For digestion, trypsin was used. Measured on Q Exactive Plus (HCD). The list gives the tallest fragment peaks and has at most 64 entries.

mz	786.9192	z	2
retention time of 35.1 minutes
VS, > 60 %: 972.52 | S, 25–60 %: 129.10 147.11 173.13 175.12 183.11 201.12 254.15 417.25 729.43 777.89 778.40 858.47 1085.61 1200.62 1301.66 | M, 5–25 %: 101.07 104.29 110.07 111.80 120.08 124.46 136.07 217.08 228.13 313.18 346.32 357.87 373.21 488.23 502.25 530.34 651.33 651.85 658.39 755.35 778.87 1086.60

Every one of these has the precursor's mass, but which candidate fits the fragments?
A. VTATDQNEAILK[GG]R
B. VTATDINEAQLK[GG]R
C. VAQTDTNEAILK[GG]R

Option B. Matching b and y ions: 10 for A, 14 for B and 3 for C.

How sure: very high, 99%
Fragment ions:
Q immonium: 101.07
a2: 173.13
y1: 175.12
b2-18: 183.11
b2: 201.12
internal TD: 217.08
b3-18: 254.15
b4: 373.21
y2: 417.25
b5: 488.23
y3: 530.34
y10^2+: 651.33
y4: 658.39
y5: 729.43
precursor-17^2+: 778.40
y6: 858.47
y7: 972.52
y8: 1085.61
y9: 1200.62
y10: 1301.66